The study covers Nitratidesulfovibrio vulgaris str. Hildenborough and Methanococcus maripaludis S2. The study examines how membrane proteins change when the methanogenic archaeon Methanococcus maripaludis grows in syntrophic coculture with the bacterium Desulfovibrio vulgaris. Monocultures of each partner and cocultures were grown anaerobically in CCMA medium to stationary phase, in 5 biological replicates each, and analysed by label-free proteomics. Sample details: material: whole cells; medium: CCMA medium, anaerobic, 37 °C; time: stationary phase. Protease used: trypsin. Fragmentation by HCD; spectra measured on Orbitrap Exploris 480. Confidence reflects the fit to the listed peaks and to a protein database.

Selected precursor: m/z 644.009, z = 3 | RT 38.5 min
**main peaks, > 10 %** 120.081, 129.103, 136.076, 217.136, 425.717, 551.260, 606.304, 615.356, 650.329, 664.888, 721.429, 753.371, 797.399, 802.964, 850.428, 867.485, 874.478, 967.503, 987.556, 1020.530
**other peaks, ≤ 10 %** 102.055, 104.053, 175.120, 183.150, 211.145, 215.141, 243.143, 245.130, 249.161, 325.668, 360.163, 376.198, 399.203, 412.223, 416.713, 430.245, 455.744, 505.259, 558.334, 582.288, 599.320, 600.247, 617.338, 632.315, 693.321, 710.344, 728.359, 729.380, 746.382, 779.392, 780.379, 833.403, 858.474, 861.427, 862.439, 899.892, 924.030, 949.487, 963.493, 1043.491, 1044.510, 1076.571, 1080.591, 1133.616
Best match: HTPTNVFLGLPFTQMAR 99%
Molecular formula: C88H136N24O23S
Theoretical neutral mass: 1928.9931 Da
Explained intensity: 62%
Cleavages seen: 10 of 16
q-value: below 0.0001
Protein: Pyruvate ferredoxin oxidoreductase, gamma subunit, putative (DVU_1947, Q72AP5)
Protein's organism: Nitratidesulfovibrio vulgaris
Measured neutral mass: 1929.005 Da
Residues whose order the peaks leave open: H1-N5, Q14-A16
Fragment annotation:
- imm(M), 104.053
- imm(F), 120.081
- y1+, 175.120
- internal LP-CO, 183.150
- internal LP, 211.145
- internal PF-CO, 217.136
- internal PF, 245.130
- b6++, 325.668
- b7++, 399.203
- internal PTNV, 412.223
- y7-H2O++, 416.713
- y7++, 425.717
- b8++, 455.744
- y4+, 505.259
- b5+, 551.260
- y5+, 606.304
- b6-H2O+, 632.315
- b6+, 650.329
- y6+, 753.371
- b7-H2O+, 779.392
- b7-NH3+, 780.379
- b7+, 797.399
- y7-NH3+, 833.403
- y7+, 850.428
- b9-H2O+, 949.487
- b9+, 967.503
- y9+, 1020.530
- b10+, 1080.591
- y10+, 1133.616